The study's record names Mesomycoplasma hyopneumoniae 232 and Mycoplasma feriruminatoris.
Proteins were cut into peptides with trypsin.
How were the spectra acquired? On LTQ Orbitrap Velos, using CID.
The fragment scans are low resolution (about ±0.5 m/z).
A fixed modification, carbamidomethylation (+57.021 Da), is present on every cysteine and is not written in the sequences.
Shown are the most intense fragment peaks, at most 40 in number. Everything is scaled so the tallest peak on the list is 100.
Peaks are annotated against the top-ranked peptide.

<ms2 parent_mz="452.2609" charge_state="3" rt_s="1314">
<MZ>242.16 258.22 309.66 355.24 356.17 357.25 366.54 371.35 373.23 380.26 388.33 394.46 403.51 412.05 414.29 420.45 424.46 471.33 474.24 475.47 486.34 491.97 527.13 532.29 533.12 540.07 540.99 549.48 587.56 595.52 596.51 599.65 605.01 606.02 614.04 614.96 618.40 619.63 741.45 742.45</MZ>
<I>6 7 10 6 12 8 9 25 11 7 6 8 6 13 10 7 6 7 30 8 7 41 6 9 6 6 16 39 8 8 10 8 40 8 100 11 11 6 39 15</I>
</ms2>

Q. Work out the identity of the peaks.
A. 388.33 is y3, 741.45 is y6, 491.97 is y8++, 549.48 is y9++, 614.04 is y10++, 373.23 is b3, 486.34 is b4, 420.45 is b7++, 540.99 is b9++, 605.01 is b10++, 356.17 is b6++ or b3-NH3, 371.35 is y6++ or y3-NH3, 742.45 is y6 13C

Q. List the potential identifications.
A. KEDIKPQQIQK
Confidence in the match: firm, 99%

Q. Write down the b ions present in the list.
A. b3, b4, b7, b9 and b10.

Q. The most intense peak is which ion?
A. The ion observed at m/z 614.04 is y10++. It represents the last 10 residues (EDIKPQQIQK), charge 2+.

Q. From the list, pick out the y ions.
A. y3, y6, y8, y9 and y10.